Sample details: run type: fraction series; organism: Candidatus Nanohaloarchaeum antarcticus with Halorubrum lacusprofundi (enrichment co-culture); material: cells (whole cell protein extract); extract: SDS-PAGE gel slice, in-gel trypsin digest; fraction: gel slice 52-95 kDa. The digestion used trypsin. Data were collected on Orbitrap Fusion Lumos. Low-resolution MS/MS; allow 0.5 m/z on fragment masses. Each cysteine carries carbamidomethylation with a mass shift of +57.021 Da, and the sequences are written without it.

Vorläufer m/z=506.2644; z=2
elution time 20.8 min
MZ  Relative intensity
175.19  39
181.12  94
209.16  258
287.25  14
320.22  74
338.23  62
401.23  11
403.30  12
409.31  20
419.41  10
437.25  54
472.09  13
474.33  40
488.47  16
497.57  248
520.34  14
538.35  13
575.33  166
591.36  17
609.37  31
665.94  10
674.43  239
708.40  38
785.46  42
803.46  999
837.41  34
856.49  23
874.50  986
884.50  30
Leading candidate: HAEVTAVER (almost certain)
Mods: none | Mass error: -0.3 ppm | Share of listed intensity explained: 97% | Bonds covered: 8 of 8 | Neutral mass: 1010.514 Da | Order taken from the database: none
Ion assignments:
y1	175.19
y3	403.30
y4	474.33
y5	575.33
y6	674.43
y7	803.46
y8	874.50
b2	209.16
b3	338.23
b4	437.25
b5	538.35
b6	609.37
b7	708.40
b8	837.41
y7-H2O	785.46
y8-H2O	856.49
b3-H2O	320.22
b5-H2O	520.34
b6-H2O	591.36
a2	181.12
a4	409.31
p-H2O++	497.57